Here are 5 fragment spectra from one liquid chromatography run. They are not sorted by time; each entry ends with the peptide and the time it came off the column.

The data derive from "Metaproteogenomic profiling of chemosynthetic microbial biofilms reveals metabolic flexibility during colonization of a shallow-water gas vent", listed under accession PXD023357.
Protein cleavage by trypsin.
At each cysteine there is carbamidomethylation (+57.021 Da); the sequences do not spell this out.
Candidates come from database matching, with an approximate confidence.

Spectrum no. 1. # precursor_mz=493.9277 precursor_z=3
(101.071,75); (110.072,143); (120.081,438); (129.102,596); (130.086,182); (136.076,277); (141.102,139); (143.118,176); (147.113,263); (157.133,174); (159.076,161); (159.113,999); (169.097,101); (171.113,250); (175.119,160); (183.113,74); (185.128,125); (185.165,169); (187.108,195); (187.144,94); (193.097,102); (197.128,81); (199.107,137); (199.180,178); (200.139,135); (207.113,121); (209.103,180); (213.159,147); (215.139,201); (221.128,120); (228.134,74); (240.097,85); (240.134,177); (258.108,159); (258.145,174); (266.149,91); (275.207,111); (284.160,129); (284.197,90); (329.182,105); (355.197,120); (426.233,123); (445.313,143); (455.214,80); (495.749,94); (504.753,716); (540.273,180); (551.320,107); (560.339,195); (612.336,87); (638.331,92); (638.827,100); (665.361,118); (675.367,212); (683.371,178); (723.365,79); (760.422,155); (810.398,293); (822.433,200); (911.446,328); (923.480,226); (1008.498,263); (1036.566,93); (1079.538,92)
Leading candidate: TVQDITFDN(deam)GLKK - very strong, 99%
Labelled peaks:
  101.071 imm Q
  120.081 imm F
  129.102 y1-H2O
  130.086 y1-NH3
  147.113 y1
  183.113 b2-H2O
  275.207 y2
  329.182 b3
  445.313 y4
  560.339 y5
  675.367 y6
  822.433 y7
  923.480 y8
  1036.566 y9
RT (min): 84.9

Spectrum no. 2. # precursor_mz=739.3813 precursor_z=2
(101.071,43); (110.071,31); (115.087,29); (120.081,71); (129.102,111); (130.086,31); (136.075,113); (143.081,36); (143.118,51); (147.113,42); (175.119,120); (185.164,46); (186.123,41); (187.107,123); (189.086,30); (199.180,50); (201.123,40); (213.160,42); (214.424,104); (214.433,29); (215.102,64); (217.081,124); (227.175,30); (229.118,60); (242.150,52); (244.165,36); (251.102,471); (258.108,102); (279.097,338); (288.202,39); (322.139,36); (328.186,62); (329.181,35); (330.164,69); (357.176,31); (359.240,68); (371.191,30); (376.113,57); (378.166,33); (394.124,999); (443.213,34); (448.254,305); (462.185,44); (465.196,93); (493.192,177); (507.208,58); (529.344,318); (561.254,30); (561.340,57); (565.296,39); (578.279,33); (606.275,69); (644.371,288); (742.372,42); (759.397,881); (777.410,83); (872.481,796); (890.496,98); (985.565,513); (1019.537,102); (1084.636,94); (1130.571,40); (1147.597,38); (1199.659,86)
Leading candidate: DYDVLLN(deam)DAVALR - very strong, 99%
Labelled peaks:
  136.075 imm Y
  175.119 y1
  185.164 internal-VL-CO
  187.107 internal-DV-CO
  199.180 internal-LL-CO
  201.123 internal-LN(deam)-CO
  213.160 internal-VL
  215.102 internal-DV
  227.175 internal-LL
  229.118 internal-LN(deam)
  242.150 internal-AVA
  251.102 a2
  279.097 b2
  288.202 y2
  328.186 internal-DVL
  357.176 internal-DAVA
  359.240 y3
  376.113 b3-H2O
  378.166 internal-YDV
  394.124 b3
  465.196 a4
  493.192 b4
  529.344 y5
  578.279 a5
  606.275 b5
  644.371 y6
  742.372 y7-NH3
  759.397 y7
  872.481 y8
  985.565 y9
  1084.636 y10
  1199.659 y11
RT (min): 133.3

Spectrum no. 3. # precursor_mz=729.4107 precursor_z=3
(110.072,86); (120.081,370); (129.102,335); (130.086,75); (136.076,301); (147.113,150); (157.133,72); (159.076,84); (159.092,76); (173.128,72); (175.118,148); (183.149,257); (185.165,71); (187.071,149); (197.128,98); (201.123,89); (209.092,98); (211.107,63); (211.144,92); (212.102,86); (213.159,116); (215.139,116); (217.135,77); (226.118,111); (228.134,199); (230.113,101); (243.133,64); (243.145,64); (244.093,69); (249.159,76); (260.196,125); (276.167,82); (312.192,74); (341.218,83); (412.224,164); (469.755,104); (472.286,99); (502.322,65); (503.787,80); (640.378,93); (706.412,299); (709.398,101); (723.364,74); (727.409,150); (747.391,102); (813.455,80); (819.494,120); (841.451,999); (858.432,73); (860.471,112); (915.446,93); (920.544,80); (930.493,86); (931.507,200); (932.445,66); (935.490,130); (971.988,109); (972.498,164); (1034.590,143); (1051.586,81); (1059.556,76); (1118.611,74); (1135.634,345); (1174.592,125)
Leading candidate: RITTPASNPITNTIGFEILK - very strong, 99%
Labelled peaks:
  120.081 imm F
  129.102 y1-H2O
  130.086 y1-NH3
  147.113 y1
  159.076 internal-AS
  183.149 internal-PI-CO
  197.128 internal-IT-H2O
  211.144 internal-PI
  212.102 internal-NP
  215.139 internal-IT
  228.134 b4-NH3 2+
  243.133 internal-EI
  260.196 y2
  276.167 b5-H2O 2+
  312.192 internal-PIT
  412.224 b8-H2O 2+
  469.755 b9 2+
  472.286 b4
  502.322 y4
  640.378 b6
  706.412 y6
  709.398 b7-H2O
  727.409 b7
  813.455 a8
  819.494 y7
  841.451 b8
  920.544 y8
  1034.590 y9
  1051.586 b10
  1118.611 y10-NH3
  1135.634 y10
RT (min): 140.6

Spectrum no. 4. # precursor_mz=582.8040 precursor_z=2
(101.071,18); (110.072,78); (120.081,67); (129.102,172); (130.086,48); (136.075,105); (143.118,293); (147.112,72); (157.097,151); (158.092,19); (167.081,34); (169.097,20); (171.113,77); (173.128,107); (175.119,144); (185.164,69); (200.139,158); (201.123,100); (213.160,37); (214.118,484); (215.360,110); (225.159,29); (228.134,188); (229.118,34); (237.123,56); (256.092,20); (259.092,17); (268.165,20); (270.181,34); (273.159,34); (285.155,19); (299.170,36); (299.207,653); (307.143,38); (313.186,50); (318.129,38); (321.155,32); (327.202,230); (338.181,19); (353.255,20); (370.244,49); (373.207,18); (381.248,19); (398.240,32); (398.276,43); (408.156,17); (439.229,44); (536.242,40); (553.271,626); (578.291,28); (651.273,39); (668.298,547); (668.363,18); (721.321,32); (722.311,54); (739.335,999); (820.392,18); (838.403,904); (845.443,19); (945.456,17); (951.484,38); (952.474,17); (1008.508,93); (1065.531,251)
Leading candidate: VGGIVAN(deam)NTYR - very strong, 98%
Labelled peaks:
  129.102 a2
  136.075 imm Y
  143.118 internal-GI-CO
  157.097 b2
  158.092 y1-NH3
  171.113 internal-GI
  175.119 y1
  185.164 internal-IV-CO
  213.160 internal-IV
  214.118 b3
  228.134 internal-GGI
  270.181 internal-GIV
  299.207 a4
  321.155 y2-NH3
  327.202 b4
  338.181 y2
  439.229 y3
  536.242 y4-NH3
  553.271 y4
  651.273 y5-NH3
  668.298 y5
  721.321 y6-H2O
  722.311 y6-NH3
  739.335 y6
  820.392 y7-H2O
  838.403 y7
  951.484 y8
  1008.508 y9
  1065.531 y10
RT (min): 59.2

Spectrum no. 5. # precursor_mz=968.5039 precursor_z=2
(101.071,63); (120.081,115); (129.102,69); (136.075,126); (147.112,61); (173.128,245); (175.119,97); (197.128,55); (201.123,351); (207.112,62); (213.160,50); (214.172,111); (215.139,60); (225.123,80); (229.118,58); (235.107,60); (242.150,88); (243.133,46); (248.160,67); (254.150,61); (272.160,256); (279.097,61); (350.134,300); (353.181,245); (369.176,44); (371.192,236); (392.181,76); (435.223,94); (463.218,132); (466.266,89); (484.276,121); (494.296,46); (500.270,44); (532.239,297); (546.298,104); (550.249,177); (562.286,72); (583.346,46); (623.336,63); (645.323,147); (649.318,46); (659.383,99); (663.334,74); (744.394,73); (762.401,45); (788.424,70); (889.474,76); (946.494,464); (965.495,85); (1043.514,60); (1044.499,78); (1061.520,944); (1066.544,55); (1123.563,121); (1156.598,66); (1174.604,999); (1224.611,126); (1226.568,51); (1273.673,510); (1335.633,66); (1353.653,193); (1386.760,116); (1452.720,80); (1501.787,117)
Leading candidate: SIAYDIVLN(deam)GTELGGGSIR - very strong, 99%
Labelled peaks:
  136.075 imm Y
  173.128 a2
  175.119 y1
  201.123 b2
  207.112 internal-AY-CO
  213.160 internal-IV
  215.139 internal-EL-CO
  225.123 internal-EL-H2O
  229.118 internal-DI
  235.107 internal-AY
  243.133 internal-EL
  254.150 b3-H2O
  272.160 b3
  279.097 internal-YD
  350.134 internal-AYD
  392.181 internal-YDI
  435.223 b4
  463.218 internal-IAYD
  532.239 b5-H2O
  546.298 y6
  550.249 b5
  645.323 b6-H2O
  659.383 y7
  663.334 b6
  744.394 b7-H2O
  762.401 b7
  788.424 y8
  889.474 y9
  946.494 y10
  1043.514 y11-H2O
  1044.499 y11-NH3
  1061.520 y11
  1156.598 y12-H2O
  1174.604 y12
  1273.673 y13
  1386.760 y14
  1501.787 y15
RT (min): 136.1